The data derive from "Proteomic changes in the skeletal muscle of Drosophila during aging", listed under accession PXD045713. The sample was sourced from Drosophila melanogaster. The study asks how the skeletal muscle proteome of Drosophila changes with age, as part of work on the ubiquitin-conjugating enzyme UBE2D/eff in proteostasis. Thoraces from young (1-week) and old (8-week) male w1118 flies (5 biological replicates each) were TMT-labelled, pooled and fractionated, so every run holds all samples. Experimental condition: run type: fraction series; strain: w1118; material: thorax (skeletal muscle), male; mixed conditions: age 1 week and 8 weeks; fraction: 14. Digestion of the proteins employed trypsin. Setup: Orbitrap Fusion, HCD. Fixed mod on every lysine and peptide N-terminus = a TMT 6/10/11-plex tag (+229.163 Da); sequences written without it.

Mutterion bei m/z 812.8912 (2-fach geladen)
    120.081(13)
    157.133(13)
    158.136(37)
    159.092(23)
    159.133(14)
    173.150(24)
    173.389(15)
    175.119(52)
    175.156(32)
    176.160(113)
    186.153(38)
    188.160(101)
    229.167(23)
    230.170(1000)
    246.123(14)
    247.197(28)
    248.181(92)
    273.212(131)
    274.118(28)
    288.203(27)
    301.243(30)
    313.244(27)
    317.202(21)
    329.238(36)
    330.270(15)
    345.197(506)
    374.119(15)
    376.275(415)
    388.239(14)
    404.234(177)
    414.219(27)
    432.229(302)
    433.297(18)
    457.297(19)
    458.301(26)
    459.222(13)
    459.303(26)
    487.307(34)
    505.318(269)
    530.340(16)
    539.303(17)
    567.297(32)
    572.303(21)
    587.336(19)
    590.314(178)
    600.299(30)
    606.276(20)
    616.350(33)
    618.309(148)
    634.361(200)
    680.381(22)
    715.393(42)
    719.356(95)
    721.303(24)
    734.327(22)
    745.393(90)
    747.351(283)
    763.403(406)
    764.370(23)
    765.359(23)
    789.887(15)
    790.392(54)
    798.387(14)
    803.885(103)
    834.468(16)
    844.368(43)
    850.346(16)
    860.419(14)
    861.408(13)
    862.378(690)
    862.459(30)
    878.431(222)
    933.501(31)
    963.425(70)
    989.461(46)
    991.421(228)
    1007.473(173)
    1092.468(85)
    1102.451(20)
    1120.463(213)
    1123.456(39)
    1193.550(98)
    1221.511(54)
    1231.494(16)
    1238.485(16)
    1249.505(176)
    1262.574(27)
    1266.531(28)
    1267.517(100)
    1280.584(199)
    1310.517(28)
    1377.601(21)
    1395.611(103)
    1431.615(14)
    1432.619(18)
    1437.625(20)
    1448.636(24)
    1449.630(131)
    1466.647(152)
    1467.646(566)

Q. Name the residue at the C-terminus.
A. Residue: lysine (K).

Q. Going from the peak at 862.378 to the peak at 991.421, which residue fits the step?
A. With a residue mass of 129.043, glutamate (E) matches the gap of 129.043.

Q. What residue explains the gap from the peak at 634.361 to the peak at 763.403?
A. The spacing comes out at 129.042. That corresponds to glutamate (E), residue mass 129.043.

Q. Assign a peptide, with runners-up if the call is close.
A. DSWEDEEEK
Posterior probability: 0.99

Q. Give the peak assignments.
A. y1 (376.275) | y2 (505.318) | y3 (634.361) | y4 (763.403) | y5 (878.431) | y6 (1007.473) | y7 (1193.550) | y8 (1280.584) | b1 (345.197) | b2 (432.229) | b3 (618.309) | b4 (747.351) | b5 (862.378) | b6 (991.421) | b7 (1120.463) | b8 (1249.505) | y2-H2O (487.307) | y3-H2O (616.350) | y4-H2O (745.393) | y5-H2O (860.419) | y5-NH3 (861.408) | y6-H2O (989.461) | y8-H2O (1262.574) | b2-H2O (414.219) | b3-H2O (600.299) | b5-H2O (844.368) | b7-H2O (1102.451) | b8-H2O (1231.494) | a1 (317.202) | a2 (404.234) | a3 (590.314) | a4 (719.356) | a6 (963.425) | a7 (1092.468) | a8 (1221.511) | parent-H2O²⁺ (803.885) | SW-CO internal (246.123) | SW internal (274.118) | EDE internal (374.119) | W immonium (159.092) | tag ion (230.170)

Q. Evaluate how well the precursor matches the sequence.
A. Theory gives m/z 812.8908; the error is then +0.5 ppm.